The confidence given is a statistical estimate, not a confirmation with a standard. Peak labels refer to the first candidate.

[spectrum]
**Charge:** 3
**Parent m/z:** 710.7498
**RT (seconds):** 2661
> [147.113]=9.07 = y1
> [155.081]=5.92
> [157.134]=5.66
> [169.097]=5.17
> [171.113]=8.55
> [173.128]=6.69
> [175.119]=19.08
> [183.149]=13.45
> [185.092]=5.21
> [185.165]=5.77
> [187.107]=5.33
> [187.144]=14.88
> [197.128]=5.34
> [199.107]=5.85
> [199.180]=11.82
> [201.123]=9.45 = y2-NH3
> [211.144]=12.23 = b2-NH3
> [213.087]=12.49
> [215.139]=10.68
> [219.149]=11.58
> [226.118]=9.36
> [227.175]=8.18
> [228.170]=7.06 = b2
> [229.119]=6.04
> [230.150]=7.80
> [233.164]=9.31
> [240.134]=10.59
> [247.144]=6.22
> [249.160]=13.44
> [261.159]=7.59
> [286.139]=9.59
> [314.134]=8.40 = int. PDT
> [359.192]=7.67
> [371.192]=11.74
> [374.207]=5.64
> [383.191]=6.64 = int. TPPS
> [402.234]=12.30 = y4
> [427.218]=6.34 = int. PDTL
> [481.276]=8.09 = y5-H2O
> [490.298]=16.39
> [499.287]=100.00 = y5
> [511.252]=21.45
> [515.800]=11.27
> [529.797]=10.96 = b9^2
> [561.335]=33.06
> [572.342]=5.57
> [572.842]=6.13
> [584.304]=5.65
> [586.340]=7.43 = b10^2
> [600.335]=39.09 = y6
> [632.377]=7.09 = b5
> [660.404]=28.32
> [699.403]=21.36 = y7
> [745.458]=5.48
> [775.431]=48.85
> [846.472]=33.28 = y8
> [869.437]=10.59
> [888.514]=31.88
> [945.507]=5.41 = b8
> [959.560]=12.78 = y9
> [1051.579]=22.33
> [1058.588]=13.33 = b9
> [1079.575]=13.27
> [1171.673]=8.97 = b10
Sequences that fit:
1. VKEKFPDTLLLFVTPPSAK, 0.99
Elemental formula: C102H164N22O27
Monoisotopic mass: 2129.2136 Da
Error: +6.5 ppm
Explained intensity: 39%
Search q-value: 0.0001
Residues the ladder does not order: V1-K2, E3-F5, P6-T8, P16-A18
Further peaks fit a co-eluting peptide: TKEPGALGDPLYLDVATTLR, 3+, precursor 710.72. Ions: y1 (175.119), b2 (230.150), b3 (359.192), y4 (490.298), y5 (561.335), b6 (584.304), y6 (660.404), y7 (775.431), b9 (869.437), y8 (888.514), y9 (1051.579), b11 (1079.575)

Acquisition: In terms of species, the sample is from Roseburia intestinalis L1-82. Conditions of this sample: strain: L1-82; genome: PRJNA30005; medium: YCFA with 0.5% glucose; time: mid-exponential phase. Protein cleavage by trypsin. The measurements used Q Exactive as the mass spectrometer and HCD for fragmentation.